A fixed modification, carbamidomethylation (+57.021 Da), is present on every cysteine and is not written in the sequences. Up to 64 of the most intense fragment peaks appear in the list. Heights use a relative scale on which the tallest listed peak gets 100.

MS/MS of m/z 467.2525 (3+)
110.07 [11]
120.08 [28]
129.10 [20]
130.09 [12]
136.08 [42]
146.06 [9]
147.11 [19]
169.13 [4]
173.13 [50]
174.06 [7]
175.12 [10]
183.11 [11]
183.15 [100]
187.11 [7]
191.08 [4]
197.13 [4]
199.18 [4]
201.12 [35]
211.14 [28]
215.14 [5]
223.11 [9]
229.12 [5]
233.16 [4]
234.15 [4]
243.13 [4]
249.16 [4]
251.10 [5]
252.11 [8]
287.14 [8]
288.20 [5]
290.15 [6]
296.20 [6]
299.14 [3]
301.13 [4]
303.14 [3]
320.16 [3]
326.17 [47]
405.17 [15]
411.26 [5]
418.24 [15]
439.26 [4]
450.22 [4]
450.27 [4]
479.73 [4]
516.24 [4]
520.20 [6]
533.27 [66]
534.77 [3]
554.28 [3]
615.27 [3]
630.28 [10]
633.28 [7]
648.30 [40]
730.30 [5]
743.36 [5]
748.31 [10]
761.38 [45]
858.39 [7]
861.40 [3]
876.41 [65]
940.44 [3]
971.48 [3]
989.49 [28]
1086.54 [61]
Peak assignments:
147.11 → y1 +K
418.24 → y3 +RD
533.27 → y4 +D
648.30 → y5 +N[+0.9840]
761.38 → y6 +L
876.41 → y7 +D
989.49 → y8 +I
1086.54 → y9 +P
201.12 → b2 +IS
411.26 → b4 +IP
129.10 → y1-H2O
130.09 → y1-NH3
516.24 → y4-NH3
743.36 → y6-H2O
858.39 → y7-H2O
971.48 → y8-H2O
534.77 → y9-H2O++
183.11 → b2-H2O
296.20 → b3-H2O
173.13 → a2
183.15 → internal IP-CO
211.14 → internal IP
229.12 → internal ID
326.17 → internal PID
439.26 → internal IPID
554.28 → internal PIDLN[+0.9840]
Suggested sequence: ISIPIDLN[+0.9840]DRDK (confidence 99%)
Theoretical neutral mass: 1398.7355 Da
Bond coverage: 9 of 11
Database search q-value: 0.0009
Taxon: Spodoptera frugiperda
Neutral mass: 1398.736 Da
Residues whose order the peaks leave open: I1-S2, R10-D11

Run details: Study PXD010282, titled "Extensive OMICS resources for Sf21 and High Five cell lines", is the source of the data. Species in the dataset: Spodoptera frugiperda and Trichoplusia ni. The sample: strain: Sf21; material: cells; extract: tryptic peptides, high pH reversed-phase prefractionated; method: MaxQuant Andromeda peak list, HCD FTMS. The proteins had been digested by trypsin. Where isotope peaks gave a fragment's charge, it was converted to its singly charged m/z.